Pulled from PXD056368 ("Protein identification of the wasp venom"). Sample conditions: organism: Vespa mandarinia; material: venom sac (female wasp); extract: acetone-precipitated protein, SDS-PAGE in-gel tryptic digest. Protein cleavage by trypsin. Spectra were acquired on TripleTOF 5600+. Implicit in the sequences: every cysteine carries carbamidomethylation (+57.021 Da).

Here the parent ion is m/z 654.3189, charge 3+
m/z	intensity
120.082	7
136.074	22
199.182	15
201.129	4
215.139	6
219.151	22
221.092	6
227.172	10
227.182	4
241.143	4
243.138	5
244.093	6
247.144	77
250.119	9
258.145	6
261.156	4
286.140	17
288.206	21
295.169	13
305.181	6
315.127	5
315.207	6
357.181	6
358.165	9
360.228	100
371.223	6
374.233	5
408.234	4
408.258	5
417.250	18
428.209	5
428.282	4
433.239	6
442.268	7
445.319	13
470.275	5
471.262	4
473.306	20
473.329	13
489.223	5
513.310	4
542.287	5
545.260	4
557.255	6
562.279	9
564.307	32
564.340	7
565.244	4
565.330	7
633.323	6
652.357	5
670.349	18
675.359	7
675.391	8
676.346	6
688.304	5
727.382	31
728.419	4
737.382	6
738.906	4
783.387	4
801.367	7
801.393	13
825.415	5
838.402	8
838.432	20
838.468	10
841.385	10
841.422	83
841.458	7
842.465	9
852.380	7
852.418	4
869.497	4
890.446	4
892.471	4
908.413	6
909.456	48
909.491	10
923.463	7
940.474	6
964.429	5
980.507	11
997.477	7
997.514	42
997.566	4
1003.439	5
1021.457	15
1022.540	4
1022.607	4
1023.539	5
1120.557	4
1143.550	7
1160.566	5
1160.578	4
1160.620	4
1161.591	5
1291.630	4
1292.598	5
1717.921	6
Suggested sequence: IAQDLEMYGVNYFEIR
Match probability: 0.99
Formula: C89H133N21O27S
Calculated mass: 1959.9400 Da
Precursor error: -2.6 ppm
Explained intensity: 32%
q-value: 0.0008
Residues the ladder does not order: I1-D4, L5-E6, I15-R16
Ions assigned: 841.42 [y(6)+] | 997.51 [y(8)+] | 564.31 [y(4)+] | 727.38 [y(5)+] | 136.07 [immonium Y] | 288.21 [y(2)+] | 670.35 [b(6)+] | 417.25 [y(3)+] | 1021.46 [b(9)+] | 801.39 [b(7)+] | 358.17 [internal DLE] | 120.08 [immonium F] | 923.46 [y(7)-NH3+] | 1143.55 [y(9)-NH3+] | 940.47 [y(7)+] | 428.21 [b(4)+] | 964.43 [b(8)+] | 1003.44 [b(9)-H2O+] | 1291.63 [y(10)+] | 1160.58 [y(9)+]